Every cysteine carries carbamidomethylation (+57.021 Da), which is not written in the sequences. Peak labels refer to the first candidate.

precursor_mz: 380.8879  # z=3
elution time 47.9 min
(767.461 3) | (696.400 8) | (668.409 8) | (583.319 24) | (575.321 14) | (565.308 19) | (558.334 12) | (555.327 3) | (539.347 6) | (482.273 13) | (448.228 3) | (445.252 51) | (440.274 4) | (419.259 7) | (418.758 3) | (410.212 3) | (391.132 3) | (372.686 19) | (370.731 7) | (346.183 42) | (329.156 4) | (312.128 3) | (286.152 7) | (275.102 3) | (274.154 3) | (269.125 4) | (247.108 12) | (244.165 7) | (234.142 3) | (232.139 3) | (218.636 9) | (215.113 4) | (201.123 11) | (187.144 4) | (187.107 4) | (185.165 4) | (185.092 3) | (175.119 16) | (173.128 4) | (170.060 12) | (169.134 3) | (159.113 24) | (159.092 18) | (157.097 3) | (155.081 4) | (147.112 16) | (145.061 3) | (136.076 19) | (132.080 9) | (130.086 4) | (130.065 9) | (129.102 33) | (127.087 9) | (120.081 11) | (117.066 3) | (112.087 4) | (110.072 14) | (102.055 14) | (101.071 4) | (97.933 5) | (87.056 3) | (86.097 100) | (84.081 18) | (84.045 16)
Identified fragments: 175.12 y1 +R, 232.14 y2 +G, 346.18 y3 +N, 445.25 y4 +V, 558.33 y5 +I, 286.15 b2 +ER, 482.27 b4 +PV, 583.32 b5 +T, 696.40 b6 +I, 215.11 y2-17, 329.16 y3-17, 370.73 y7-18^2, 419.26 y8-18^2, 269.13 b2-17, 565.31 b5-18, 102.06 a1, 555.33 a5, 668.41 a6, 173.13 int. VT-28, 201.12 int. VT, 84.05 E-18 immonium, 86.10 L/I immonium, 87.06 N immonium, 112.09 R-17 immonium
Match: ERPVTIVNGR (99%)
Mods: none
Molecular formula: C48H85N17O15
Calculated mass: 1139.6411 Da
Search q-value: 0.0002
Protein's organism: Nematostella vectensis
Order not shown by the fragments: E1-R2, P3-V4

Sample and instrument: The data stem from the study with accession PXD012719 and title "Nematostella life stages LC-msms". The origin of the sample is Nematostella vectensis. Digestion was done with trypsin. The instrument was Q Exactive, and the fragmentation method was HCD.